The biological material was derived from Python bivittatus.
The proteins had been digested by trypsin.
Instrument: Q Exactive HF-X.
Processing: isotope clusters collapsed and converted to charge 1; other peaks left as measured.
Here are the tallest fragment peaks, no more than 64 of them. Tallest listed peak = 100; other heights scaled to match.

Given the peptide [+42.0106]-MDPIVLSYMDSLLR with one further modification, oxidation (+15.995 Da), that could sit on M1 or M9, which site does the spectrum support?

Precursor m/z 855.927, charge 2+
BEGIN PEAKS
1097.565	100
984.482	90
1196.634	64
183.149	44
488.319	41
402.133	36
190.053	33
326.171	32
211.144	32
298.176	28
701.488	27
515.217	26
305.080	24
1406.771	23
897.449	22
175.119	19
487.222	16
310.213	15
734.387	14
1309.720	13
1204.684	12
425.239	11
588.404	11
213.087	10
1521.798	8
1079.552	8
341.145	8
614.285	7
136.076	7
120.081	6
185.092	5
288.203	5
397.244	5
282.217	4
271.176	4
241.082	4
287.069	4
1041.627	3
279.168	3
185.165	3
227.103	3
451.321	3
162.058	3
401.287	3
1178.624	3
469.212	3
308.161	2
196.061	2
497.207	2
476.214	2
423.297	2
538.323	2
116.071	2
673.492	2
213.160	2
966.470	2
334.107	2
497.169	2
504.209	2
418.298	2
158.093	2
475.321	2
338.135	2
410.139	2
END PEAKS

y8 at 984.482, y9 at 1097.565 and y10 at 1196.634 can be explained by M1 but not by M9. Result: site M1, [+42.0106]-M[+15.9949]DPIVLSYMDSLLR.

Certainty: very high
Peak labels:
- y1, 175.119
- y2, 288.203
- y3, 401.287
- y4, 488.319
- y6, 734.387
- y7, 897.449
- y8, 984.482
- y9, 1097.565
- y10, 1196.634
- y11, 1309.720
- y12, 1406.771
- y13, 1521.798
- b1, 190.053
- b2, 305.080
- b3, 402.133
- b4, 515.217
- b5, 614.285
- y1-NH3, 158.093
- y2-NH3, 271.176
- y8-H2O, 966.470
- y9-H2O, 1079.552
- y10-H2O, 1178.624
- b2-CH4SO, 241.082
- b2-H2O, 287.069
- b3-CH4SO, 338.135
- b4-H2O, 497.207
- a1, 162.058
- a4, 487.222
- internal-PI-CO, 183.149
- internal-DP-CO, 185.092
- internal-IV-CO, 185.165
- internal-PI, 211.144
- internal-DP, 213.087
- internal-IV, 213.160
- internal-PIV, 310.213
- internal-DPI, 326.171
- internal-MDS, 334.107
- internal-YMD, 410.139
- internal-PIVL, 423.297
- internal-DPIV, 425.239
- internal-SYMD, 497.169
- immonium Y, 136.076